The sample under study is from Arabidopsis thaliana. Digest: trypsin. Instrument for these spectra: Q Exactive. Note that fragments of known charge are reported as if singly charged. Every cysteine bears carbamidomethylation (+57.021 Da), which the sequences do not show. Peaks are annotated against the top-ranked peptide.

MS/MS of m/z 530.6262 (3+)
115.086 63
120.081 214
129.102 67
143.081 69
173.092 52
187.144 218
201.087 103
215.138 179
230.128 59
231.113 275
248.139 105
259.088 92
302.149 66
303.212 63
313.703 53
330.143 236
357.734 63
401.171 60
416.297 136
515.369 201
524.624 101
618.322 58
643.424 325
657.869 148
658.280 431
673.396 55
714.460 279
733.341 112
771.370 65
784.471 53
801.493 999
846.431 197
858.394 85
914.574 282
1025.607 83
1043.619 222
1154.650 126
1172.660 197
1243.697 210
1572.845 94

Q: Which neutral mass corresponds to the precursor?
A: Taking the proton mass 1.00728 off the m/z and then multiplying by 3 gives 1588.857 Da.

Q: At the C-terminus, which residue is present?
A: K, lysine.

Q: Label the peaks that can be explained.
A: y2 +RK at 303.21, y3 +L at 416.30, y4 +V at 515.37, y5 +Q at 643.42, y6 +A at 714.46, y6(2+) at 357.73, y7 +S at 801.49, y8 +I at 914.57, y9 +E at 1043.62, y10 +E at 1172.66, y11 +A at 1243.70, y12(2+) +A at 657.87, y1-H2O at 129.10, y5-NH3(2+) at 313.70, y7-NH3 at 784.47, y9-H2O at 1025.61, y10-H2O at 1154.65, b3-NH3 at 330.14, b6-H2O at 658.28, b7-H2O at 771.37, b8-H2O at 858.39, a2 at 248.14, precursor-H2O(3+) at 524.62, internal AA-CO at 115.09, internal AA at 143.08, internal AE-CO at 173.09, internal AE at 201.09, immonium F at 120.08

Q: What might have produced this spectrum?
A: QFAAEEISAQVLRK
How sure: near certain

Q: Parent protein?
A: Heat shock 70 kDa protein 7, chloroplastic (HSP70-7, Q9LTX9), residues 185 to 198; the same sequence is also encoded elsewhere (other genes: 4).

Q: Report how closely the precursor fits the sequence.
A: Against the calculated m/z of 530.6264, the error is -0.3 ppm.

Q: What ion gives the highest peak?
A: The peak at m/z 801.493 is y7: the last 7 residues (SAQVLRK), charge 1+.

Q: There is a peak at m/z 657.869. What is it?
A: m/z 657.869 is identified as y12(2+), representing the last 12 residues (AAEEISAQVLRK), charge 2+.